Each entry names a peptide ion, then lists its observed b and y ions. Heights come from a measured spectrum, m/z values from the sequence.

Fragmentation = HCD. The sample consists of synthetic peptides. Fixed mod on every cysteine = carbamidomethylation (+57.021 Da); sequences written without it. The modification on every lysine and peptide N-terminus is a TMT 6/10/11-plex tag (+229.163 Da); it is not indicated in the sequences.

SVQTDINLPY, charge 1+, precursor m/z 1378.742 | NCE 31
279.134,30 = y2
317.202,50 = b1
416.271,100 = b2
544.329,170 = b3
645.377,80 = b4
760.404,759 = b5
873.488,310 = b6
987.531,999 = b7
1100.615,519 = b8
1197.668,20 = b9

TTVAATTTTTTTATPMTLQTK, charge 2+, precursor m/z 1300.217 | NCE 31
331.218,70 = b1
376.276,170 = y1
432.266,100 = b2
477.323,210 = y2
531.334,310 = b3
602.371,330 = b4
605.382,210 = y3
673.408,360 = b5
718.466,90 = y4
774.456,360 = b6
819.514,190 = y5
875.504,160 = b7
976.551,160 = b8
1047.607,999 = y7
1077.599,170 = b9
1148.655,340 = y8
1178.647,140 = b10
1219.692,280 = y9
1279.694,100 = b11
1320.740,230 = y10
1380.742,100 = b12
1421.787,270 = y11
1451.779,180 = b13
1522.835,240 = y12
1552.827,340 = b14
1623.882,190 = y13
1825.978,90 = y15

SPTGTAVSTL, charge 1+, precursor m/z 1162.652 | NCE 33
233.150,10 = y2
317.202,639 = b1
320.182,10 = y3
414.255,20 = b2
515.303,220 = b3
572.324,190 = b4
648.356,10 = y7
673.372,529 = b5
744.409,999 = b6
843.477,869 = b7
846.457,280 = y9
930.509,380 = b8
1031.557,170 = b9

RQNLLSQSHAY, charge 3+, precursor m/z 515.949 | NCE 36
182.081,240 = y1
253.118,60 = y2
314.690,30 = b3(2+)
371.232,60 = b4(2+)
386.271,30 = b1
390.177,50 = y3
427.774,100 = b5(2+)
471.290,250 = b6(2+)
535.319,899 = b7(2+)
578.835,999 = b8(2+)
647.365,40 = b9(2+)
692.300,20 = y6
741.457,20 = b4
805.384,20 = y7
854.541,60 = b5
941.573,80 = b6
1069.632,30 = b7
1156.664,50 = b8

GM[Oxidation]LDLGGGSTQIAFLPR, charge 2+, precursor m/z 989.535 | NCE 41
175.119,547 = y1
272.172,999 = y2
287.192,848 = b1
385.256,283 = y3
434.227,170 = b2
532.324,189 = y4
547.311,38 = b3
603.361,226 = y5
662.338,207 = b4
716.445,94 = y6
775.422,75 = b5
832.444,57 = b6
844.504,151 = y7
889.465,38 = b7
945.552,113 = y8
946.487,75 = b8
1032.584,38 = y9
1033.519,38 = b9
1089.605,75 = y10
1146.627,94 = y11
1203.648,264 = y12
1262.625,19 = b11
1316.732,377 = y13
1431.759,38 = y14

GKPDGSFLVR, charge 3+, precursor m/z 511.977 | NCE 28
175.119,430 = y1
274.187,10 = y2
287.192,10 = b1
322.728,190 = b2(2+)
428.768,999 = b4(2+)
457.279,20 = b5(2+)
500.795,90 = b6(2+)
574.329,310 = b7(2+)
624.369,10 = y9(2+)
630.871,350 = b8(2+)
678.393,290 = y6
680.405,240 = b9(2+)
890.473,60 = y8

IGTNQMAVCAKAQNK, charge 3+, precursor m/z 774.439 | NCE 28
343.254,789 = b1
376.276,421 = y1
400.276,158 = b2
490.319,315 = y2
501.323,158 = b3
523.840,210 = y5(2+)
559.358,263 = y6(2+)
615.366,158 = b4
618.377,368 = y3
639.374,579 = y7(2+)
688.908,315 = y8(2+)
689.414,789 = y4
724.426,368 = y9(2+)
743.425,368 = b5
789.947,210 = y10(2+)
816.952,894 = b11(2+)
852.471,315 = b12(2+)
853.976,105 = y11(2+)
874.465,263 = b6
910.997,315 = y12(2+)
916.500,368 = b13(2+)
945.503,315 = b7
961.521,105 = y13(2+)
973.521,210 = b14(2+)
990.032,999 = y14(2+)
1044.571,158 = b8
1117.709,105 = y6
1277.740,158 = y7

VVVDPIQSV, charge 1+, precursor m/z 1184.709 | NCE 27
329.239,70 = b1
333.177,20 = y3
428.307,130 = b2
527.375,190 = b3
543.314,70 = y5
642.402,999 = b4
658.341,20 = y6
739.455,30 = b5
852.539,130 = b6
856.477,20 = y8
980.598,130 = b7
1067.630,70 = b8